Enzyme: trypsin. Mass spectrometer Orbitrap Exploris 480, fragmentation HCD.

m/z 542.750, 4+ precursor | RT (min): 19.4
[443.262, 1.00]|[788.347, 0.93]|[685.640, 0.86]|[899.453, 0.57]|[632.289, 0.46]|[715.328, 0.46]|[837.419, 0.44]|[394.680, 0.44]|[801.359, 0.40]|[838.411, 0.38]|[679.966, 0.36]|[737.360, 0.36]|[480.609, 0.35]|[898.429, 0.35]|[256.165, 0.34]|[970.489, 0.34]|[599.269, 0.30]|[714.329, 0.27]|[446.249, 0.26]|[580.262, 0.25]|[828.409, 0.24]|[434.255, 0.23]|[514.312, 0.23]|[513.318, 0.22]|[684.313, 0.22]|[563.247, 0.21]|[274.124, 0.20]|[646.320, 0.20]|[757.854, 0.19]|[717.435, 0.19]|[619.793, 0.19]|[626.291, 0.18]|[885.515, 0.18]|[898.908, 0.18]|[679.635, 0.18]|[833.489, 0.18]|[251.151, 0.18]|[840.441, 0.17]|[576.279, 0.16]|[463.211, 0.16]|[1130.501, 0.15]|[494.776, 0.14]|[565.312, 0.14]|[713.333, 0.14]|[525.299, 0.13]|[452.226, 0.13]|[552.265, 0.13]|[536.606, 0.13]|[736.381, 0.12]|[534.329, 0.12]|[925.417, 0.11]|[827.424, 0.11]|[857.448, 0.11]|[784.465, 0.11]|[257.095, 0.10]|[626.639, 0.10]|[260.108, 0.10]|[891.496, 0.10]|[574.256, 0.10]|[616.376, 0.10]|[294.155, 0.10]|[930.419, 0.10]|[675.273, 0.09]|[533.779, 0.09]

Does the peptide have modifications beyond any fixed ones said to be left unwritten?
Yep: carbamidomethylation on C2.

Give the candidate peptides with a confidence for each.
IC[Carbamidomethyl]VGHSFELAEHPDESANR (firm, 99%)

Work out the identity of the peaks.
788.347  y7
685.640  y18^3
632.289  y17^3
394.680  y7^2
801.359  b7
599.269  y16^3
580.262  y15^3
684.313  y12^2
563.247  y10^2
274.124  b2
757.854  y13^2
619.793  y11^2
576.279  y5
463.211  y8^2
925.417  y8
294.155  int(VGH)
930.419  b8
Likely co-fragmented peptide: NQDSTELTGDINYR [z=3] - y3 452.226, y4 565.312, y6 737.360, y7 838.411